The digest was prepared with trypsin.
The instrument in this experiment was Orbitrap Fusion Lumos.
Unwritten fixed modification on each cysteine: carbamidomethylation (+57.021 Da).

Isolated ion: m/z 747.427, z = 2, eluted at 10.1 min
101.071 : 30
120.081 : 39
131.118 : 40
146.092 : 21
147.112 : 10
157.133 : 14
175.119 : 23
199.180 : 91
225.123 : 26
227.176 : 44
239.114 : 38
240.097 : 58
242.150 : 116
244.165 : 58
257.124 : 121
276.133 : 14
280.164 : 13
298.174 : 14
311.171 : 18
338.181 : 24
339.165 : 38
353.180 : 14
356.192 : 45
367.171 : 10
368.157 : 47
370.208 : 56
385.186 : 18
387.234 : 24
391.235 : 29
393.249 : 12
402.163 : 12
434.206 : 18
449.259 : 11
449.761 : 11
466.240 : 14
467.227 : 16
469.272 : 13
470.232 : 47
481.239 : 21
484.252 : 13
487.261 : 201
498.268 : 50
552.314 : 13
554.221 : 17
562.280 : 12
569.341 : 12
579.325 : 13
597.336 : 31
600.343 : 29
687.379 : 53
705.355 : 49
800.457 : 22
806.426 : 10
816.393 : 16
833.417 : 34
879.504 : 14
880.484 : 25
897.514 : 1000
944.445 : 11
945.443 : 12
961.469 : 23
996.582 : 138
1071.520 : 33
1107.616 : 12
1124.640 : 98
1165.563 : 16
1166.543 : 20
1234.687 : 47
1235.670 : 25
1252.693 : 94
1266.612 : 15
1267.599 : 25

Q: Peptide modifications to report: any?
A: No reportable modification.

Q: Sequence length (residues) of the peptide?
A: It has 13 residues.

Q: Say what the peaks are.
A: y1 +R 175.12; y4 +PTN 487.26; y5 +I 600.34; y6 +S 687.38; y7 +L 800.46; y8 +P 897.51; y8^2+ 449.26; y9 +V 996.58; y10 +Q 1124.64; y11 +Q 1252.69; b2 +LQ 242.15; b3 +Q 370.21; b4 +Q 498.27; b5 +V 597.34; y4-17 470.23; y8-18 879.50; y8-17 880.48; y10-17 1107.62; y11-18 1234.69; y11-17 1235.67; b2-17 225.12; b3-17 353.18; b4-17 481.24; b5-18 579.33; a5 569.34; internal QQ 257.12; internal PLS-18 280.16; internal PLS 298.17; internal QQV 356.19; internal QQQ 385.19; internal QQQV 484.25; Q immonium 101.07; y8^2+ M+1 449.76

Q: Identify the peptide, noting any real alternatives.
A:
* LQQQVPLSIPTNR (99%)

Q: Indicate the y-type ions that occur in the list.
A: y1, y4, y5, y6, y7, y8, y9, y10 and y11.